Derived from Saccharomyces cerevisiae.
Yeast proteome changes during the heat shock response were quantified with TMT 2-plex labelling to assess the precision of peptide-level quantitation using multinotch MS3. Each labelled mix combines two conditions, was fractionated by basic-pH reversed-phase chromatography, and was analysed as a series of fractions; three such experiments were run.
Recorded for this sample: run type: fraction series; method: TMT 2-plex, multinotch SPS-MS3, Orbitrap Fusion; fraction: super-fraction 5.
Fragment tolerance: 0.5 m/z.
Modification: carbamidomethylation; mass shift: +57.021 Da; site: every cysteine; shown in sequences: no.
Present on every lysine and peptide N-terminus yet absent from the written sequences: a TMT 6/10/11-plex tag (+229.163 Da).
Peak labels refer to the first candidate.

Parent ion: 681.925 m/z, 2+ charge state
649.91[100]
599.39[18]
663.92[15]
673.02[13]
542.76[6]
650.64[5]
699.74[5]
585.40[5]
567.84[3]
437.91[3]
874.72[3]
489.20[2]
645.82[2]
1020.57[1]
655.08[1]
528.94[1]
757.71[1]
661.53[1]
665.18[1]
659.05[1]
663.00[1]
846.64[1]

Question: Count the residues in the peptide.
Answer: It contains 8 residues.

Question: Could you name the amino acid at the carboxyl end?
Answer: That is methionine (M).

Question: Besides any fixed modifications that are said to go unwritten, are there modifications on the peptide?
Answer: Yes, report oxidation on M8.

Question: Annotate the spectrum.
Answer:
b(4): 874.72
b(4)^2: 437.91
b(7)^2 +PII: 599.39
precursor-H2O^2: 673.02

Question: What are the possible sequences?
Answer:
* LSSKPIIM(ox) - 0.99

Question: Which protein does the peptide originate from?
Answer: SAGA complex subunit SPT3 (SPT3, P06844), residues 330 to 337.

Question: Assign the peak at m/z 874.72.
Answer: m/z 874.72 = b(4); the first 4 residues (LSSK), charge 1+.